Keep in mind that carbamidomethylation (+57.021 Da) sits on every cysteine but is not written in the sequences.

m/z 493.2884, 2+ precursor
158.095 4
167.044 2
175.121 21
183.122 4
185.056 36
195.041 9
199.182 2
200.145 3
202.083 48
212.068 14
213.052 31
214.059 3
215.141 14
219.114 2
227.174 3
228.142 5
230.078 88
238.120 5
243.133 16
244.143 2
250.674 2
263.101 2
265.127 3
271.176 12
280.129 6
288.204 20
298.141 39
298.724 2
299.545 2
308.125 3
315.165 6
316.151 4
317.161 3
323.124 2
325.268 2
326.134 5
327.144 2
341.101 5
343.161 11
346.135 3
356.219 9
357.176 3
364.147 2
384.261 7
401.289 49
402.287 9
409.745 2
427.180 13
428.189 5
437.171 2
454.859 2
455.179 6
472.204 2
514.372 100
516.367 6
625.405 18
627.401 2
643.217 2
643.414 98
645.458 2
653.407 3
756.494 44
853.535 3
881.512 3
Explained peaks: 175.121 y1 +R | 288.204 y2 +L | 401.289 y3 +I | 514.372 y4 +I | 643.414 y5 +E | 756.494 y6 +L | 230.078 b2 +DN | 343.161 b3 +L | 472.204 b4 +E | 158.095 y1-NH3 | 271.176 y2-NH3 | 384.261 y3-NH3 | 625.405 y5-H2O | 212.068 b2-H2O | 213.052 b2-NH3 | 326.134 b3-NH3 | 455.179 b4-NH3 | 202.083 a2 | 315.165 a3 | 199.182 internal II-CO | 215.141 internal LE-CO | 227.174 internal II | 243.133 internal LE | 356.219 internal LEI | 357.176 internal NLE
Sequence: DNLEIILR
Confidence: 0.99
Next best: none close
Mods: none; Elemental formula: C43H76N12O14; Theoretical neutral mass: 984.5604 Da; Matched intensity: 75%; Bond coverage: 6 of 7; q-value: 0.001; Measured neutral mass: 984.562 Da; Residues the ladder does not order: D1-N2

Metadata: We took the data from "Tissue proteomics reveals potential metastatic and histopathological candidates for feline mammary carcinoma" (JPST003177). For digestion, trypsin was used.